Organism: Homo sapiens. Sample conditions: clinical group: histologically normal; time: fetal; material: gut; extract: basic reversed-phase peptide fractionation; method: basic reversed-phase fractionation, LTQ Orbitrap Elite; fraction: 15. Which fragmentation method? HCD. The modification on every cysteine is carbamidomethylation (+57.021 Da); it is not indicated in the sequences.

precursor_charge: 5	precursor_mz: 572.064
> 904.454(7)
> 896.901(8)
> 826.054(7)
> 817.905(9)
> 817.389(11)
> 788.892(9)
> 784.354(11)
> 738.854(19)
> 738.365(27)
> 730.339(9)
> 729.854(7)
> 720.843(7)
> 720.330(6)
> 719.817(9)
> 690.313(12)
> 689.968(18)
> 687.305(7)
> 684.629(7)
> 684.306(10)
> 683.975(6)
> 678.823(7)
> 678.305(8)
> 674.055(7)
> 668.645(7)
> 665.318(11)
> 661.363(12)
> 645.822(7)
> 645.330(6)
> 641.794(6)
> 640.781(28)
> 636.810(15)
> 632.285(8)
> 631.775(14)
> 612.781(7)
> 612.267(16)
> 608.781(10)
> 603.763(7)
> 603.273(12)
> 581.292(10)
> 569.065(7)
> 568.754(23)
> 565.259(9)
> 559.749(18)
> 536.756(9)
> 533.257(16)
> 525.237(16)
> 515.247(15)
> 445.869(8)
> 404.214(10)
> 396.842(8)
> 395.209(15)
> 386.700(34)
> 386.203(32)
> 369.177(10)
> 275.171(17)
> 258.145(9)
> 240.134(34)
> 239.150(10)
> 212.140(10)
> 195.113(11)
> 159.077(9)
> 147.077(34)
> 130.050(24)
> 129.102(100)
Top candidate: KM[Oxidation]ASEREGSGSSGTGEQKEDQKEEKQ
Confidence: secure
Molecular formula: C111H186N36O50S | Theoretical neutral mass: 2855.2839 Da | Explained intensity: 46% | Bond coverage: 11 of 25 | Species: Homo sapiens
Identified fragments: y1 (147.077), y6-NH3^2+ (386.700), y3-H2O (386.203), b13^2+ (640.781), y1-NH3 (130.050), b11^2+ (568.754), b20^3+ (689.968), b11-H2O^2+ (559.749), y2 (275.171), b10^2+ (525.237), b12^2+ (612.267), y4 (533.257), y6^2+ (395.209), y4-H2O (515.247), y10-NH3^2+ (636.810), b13-H2O^2+ (631.775), y14^2+ (817.389), y9^2+ (581.292), y3 (404.214), b2-CH4SO (212.140), y2-NH3 (258.145), int(AS) (159.077), b15^2+ (719.817), b12-NH3^2+ (603.763)